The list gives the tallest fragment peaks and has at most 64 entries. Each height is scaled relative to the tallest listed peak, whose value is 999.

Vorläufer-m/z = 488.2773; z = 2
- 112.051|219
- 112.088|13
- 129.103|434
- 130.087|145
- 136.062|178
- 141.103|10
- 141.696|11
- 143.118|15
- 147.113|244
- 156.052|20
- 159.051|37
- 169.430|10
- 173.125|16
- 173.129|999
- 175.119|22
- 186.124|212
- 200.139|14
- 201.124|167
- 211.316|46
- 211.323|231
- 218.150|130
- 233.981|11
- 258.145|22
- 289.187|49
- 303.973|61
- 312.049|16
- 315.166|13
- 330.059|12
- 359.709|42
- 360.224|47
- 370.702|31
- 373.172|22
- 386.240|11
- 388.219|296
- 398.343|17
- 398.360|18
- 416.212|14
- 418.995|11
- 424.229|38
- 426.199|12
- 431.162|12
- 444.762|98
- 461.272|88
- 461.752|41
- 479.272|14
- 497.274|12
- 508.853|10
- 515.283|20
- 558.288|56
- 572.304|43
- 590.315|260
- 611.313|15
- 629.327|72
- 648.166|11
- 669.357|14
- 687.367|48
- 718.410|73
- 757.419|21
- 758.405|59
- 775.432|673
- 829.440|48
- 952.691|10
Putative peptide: SLGKETAAAK, probability 99%
PTMs: none; Mass error: +0.4 ppm; Explained intensity: 78%; Cleavages seen: 9 of 9; Protein match: Ribonuclease pancreatic (RNASE1, P61823); Location: 24-33; Protein's organism: Bos taurus; Neutral mass: 974.540 Da; Stretches of unproven order: none
Assigned peaks: 129.103 [y1-H2O], 130.087 [y1-NH3], 147.113 [y1], 173.129 [a2], 186.124 [int. GK], 200.139 [y2-H2O], 201.124 [b2], 218.150 [y2], 258.145 [b3], 289.187 [y3], 315.166 [int. GKE], 359.709 [y7++], 360.224 [y4], 370.702 [b8-H2O++], 373.172 [int. ETAA], 386.240 [b4], 388.219 [y8++], 416.212 [int. GKET], 444.762 [y9++], 461.272 [y5], 479.272 [p-H2O++], 497.274 [b5-H2O], 515.283 [b5], 572.304 [y6-H2O], 590.315 [y6], 669.357 [b7-H2O], 687.367 [b7], 718.410 [y7], 757.419 [y8-H2O], 758.405 [b8], 775.432 [y8], 829.440 [b9]

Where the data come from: This sample is of Mus musculus origin. The peptides result from digestion with trypsin. Ion dissociation was performed by HCD.